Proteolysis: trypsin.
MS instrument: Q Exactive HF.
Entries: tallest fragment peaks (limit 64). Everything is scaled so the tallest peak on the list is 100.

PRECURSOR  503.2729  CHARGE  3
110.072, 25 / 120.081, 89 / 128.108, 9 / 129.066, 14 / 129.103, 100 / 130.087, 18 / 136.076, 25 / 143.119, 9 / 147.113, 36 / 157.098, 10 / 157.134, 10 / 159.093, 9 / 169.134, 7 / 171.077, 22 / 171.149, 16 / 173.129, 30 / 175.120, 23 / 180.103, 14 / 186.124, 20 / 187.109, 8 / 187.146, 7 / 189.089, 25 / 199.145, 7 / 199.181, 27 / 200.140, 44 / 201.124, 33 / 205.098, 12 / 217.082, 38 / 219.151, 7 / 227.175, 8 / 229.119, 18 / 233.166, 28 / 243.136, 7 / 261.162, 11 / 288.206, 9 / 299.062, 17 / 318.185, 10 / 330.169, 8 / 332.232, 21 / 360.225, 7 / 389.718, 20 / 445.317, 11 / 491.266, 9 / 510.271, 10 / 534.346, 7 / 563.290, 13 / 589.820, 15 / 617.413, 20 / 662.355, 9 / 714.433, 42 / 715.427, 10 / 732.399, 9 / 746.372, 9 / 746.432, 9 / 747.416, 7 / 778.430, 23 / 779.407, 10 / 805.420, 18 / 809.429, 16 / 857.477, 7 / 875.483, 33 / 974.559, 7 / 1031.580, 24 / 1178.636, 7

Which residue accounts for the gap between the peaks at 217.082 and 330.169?
Gap: 113.087 | Match: leucine or isoleucine (L/I) | Residue mass: 113.084

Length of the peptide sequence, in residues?
Number of residues: 14.

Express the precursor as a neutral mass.
Applying (m/z − 1.00728) × 3 yields 1506.797 Da.

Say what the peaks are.
y1 = 147.113, y3 = 332.232, y4 = 445.317, y7 = 746.432, y8 = 875.483, y9 = 974.559, y10 = 1031.580, y11 = 1178.636, y11²⁺ = 589.820, b2 = 217.082, b3 = 330.169, y1-H2O = 129.103, y1-NH3 = 130.087, y8-H2O = 857.477, a2 = 189.089, internal IFG = 318.185, immonium F = 120.081

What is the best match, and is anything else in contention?
TDIFGVEETAIGKK 0.99

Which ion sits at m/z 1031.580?
The signal at m/z 1031.580 corresponds to y10, namely the last 10 residues (GVEETAIGKK), charge 1+.

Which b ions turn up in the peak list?
b2 and b3.

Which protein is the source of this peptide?
Splicing factor 3A subunit 1 (SF3A1, Q15459), residues 474 to 487.